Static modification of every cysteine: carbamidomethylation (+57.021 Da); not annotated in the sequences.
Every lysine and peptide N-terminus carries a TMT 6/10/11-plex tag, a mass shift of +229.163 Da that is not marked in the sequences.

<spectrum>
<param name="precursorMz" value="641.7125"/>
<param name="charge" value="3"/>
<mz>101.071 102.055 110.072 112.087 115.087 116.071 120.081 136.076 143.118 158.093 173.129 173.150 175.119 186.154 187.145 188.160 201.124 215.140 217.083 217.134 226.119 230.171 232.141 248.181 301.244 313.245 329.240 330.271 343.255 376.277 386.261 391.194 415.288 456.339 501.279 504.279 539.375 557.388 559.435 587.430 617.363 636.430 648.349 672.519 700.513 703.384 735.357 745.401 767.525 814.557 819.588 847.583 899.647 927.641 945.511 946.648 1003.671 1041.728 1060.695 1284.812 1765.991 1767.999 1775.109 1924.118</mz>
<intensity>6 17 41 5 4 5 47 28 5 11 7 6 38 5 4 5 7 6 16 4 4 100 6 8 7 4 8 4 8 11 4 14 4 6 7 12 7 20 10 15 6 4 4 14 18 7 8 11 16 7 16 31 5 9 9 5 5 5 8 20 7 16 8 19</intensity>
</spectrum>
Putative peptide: VQKLLQDFFNGR
Chance of being right: 90%
Close rivals: none close
Mods: only the fixed ones
Monoisotopic mass: 1922.1144 Da
Mass error: +0.7 ppm
Bonds covered: 5 of 11
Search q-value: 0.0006
Source protein: Heat shock 70 kDa protein 1A (HSPA1A, P0DMV8)
Protein positions: 346-357
Residues the ladder does not order: Q2-K3, L5-N10
Labelled peaks:
* 175.119 = y1
* 232.141 = y2
* 329.240 = b1
* 814.557 = b3
* 927.641 = b4
* 158.093 = y1-NH3
* 301.244 = a1
* 899.647 = a4
* 101.071 = immonium Q
* 112.087 = immonium R-NH3
* 120.081 = immonium F
* 230.171 = tag ion

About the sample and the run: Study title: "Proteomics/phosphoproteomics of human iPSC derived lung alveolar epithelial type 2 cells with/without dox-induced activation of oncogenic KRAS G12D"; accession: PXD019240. Organism: Homo sapiens. Digestion enzyme: trypsin. Spectra were acquired on Q Exactive HF-X. These are deconvoluted peaks, so an ion of higher charge, the precursor included, can appear at its 1+ m/z.